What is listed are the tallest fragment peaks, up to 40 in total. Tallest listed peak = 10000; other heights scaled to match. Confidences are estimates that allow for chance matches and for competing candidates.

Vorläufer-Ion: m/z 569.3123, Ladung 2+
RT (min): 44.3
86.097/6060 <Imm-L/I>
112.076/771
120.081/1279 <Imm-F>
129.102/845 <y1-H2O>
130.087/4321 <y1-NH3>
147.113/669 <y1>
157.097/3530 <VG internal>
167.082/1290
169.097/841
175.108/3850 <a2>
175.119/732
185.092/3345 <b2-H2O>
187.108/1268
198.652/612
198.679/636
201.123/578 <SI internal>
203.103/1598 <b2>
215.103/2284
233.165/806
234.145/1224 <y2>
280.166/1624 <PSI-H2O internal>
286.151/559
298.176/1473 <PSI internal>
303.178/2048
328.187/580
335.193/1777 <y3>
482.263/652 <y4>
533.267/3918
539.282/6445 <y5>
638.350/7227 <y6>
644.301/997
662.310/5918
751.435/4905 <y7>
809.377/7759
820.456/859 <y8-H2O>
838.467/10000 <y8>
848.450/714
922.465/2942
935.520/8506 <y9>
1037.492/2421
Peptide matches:
* TTPSIVGFTSK (near certain)
Modifications: none
Elemental formula: C51H84N12O17
Mass error: +2.0 ppm
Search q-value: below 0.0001

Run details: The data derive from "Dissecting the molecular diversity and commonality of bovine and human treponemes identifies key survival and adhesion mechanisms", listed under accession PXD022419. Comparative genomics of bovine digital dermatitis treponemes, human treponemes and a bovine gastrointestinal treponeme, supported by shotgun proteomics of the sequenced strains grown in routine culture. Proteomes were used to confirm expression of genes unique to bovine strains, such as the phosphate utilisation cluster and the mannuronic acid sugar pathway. Conditions of this sample: organism: Treponema phagedenis; material: cell pellet. Proteins were subjected to digestion with trypsin. The measurements were made on Q Exactive.